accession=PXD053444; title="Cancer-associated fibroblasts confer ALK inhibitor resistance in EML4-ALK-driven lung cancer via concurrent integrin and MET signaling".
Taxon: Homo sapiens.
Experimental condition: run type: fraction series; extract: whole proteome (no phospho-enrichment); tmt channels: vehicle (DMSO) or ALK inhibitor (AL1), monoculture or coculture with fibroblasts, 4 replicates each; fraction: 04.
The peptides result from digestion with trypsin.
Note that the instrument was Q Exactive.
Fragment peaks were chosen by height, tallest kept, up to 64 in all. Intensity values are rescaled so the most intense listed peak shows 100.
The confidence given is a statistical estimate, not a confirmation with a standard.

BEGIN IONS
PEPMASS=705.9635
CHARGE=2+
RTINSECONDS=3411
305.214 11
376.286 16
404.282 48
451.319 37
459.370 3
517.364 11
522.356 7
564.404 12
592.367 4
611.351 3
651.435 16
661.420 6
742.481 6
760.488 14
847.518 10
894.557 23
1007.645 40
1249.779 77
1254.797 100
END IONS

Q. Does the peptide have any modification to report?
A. Yes, this peptide has a TMTpro tag on the N-terminus and a TMTpro tag on K8.

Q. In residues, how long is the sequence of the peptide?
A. Residue count: 8.

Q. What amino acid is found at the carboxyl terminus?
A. Lysine (K)

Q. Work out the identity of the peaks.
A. {"451.319": "y1 +K(tmtpro)", "564.404": "y2 +L", "651.435": "y3 +S", "894.557": "y6 +GSV", "1007.645": "y7 +L", "404.282": "b1 +(tmtpro)-V", "517.364": "b2 +L", "661.420": "b4 +GS", "760.488": "b5 +V", "847.518": "b6 +S", "742.481": "b5-18", "376.286": "a1", "305.214": "cleaved tag"}

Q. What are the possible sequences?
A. (tmtpro)-VLGSVSLK(tmtpro), 99%

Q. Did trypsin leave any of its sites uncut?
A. No missed sites.